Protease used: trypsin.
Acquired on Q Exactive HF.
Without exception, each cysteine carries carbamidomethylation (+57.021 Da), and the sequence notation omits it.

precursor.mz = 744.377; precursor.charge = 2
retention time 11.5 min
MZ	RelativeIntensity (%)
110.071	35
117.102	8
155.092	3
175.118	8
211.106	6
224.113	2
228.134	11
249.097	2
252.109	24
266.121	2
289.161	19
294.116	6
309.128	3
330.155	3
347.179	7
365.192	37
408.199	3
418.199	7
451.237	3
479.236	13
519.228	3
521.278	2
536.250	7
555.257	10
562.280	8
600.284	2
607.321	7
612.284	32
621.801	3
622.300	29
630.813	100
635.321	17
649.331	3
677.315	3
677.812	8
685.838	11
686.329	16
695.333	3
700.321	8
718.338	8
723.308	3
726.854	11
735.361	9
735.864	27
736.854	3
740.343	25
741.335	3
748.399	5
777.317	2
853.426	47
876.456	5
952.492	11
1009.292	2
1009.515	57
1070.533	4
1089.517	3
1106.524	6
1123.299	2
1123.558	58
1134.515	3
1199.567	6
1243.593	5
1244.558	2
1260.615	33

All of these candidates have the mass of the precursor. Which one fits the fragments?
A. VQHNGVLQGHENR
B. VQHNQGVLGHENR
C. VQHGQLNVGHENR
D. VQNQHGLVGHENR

Candidate A.

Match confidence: near certain, 99%
Annotated peaks: 110.071 immonium H, 175.118 y1, 211.106 b2-NH3, 224.113 int. HN-CO, 228.134 b2, 252.109 int. HN, 289.161 y2, 309.128 int. HNG, 347.179 b3-H2O, 365.192 b3, 408.199 int. HNGV, 418.199 y3, 451.237 a4, 479.236 b4, 519.228 b5-NH3, 536.250 b5, 555.257 y4, 562.280 y10++, 612.284 y5, 621.801 y11-H2O++, 622.300 y11-NH3++, 630.813 y11++, 635.321 b6, 685.838 y12-H2O++, 686.329 y12-NH3++, 723.308 y6-NH3, 735.361 p-H2O++, 735.864 p-NH3++, 740.343 y6, 748.399 b7, 853.426 y7, 876.456 b8, 952.492 y8, 1009.515 y9, 1070.533 b10, 1106.524 y10-NH3, 1123.558 y10, 1243.593 y11-NH3, 1260.615 y11